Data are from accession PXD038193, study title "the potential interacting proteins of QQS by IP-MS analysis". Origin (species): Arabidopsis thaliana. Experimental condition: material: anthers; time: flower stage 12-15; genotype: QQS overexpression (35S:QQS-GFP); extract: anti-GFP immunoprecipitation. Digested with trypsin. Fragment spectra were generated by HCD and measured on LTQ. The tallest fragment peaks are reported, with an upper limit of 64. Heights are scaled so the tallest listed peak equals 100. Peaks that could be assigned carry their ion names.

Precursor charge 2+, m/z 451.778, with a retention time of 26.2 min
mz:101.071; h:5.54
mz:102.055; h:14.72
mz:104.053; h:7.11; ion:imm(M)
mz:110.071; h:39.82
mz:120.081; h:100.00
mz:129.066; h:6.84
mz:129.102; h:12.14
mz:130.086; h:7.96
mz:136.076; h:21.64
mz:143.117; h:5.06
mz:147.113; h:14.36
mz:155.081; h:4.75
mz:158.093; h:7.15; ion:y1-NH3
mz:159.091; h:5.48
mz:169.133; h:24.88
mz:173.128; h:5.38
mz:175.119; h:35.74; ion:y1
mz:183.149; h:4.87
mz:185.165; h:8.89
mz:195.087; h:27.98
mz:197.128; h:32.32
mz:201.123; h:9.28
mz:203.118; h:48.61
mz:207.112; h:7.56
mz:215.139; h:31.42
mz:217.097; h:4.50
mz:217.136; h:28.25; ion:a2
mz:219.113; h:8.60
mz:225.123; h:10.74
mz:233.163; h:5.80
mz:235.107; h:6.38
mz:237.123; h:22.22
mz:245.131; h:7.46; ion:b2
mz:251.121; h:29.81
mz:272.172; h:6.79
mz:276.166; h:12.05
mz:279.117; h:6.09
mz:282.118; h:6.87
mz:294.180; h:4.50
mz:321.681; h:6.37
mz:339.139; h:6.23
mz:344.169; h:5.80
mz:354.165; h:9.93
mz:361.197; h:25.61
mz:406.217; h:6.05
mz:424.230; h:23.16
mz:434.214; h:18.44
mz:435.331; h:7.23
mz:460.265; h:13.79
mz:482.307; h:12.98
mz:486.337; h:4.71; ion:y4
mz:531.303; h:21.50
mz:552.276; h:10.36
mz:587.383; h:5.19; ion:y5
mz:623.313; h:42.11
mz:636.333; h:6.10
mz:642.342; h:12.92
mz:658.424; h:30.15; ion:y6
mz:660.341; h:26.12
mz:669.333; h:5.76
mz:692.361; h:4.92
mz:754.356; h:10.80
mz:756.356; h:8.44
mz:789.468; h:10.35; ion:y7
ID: IMATVIVR
Match probability: 90%
Lower-ranked matches: none found
Bonds covered: 5 of 7
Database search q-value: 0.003
Neutral mass: 901.541 Da
Order taken from the database: V5-V7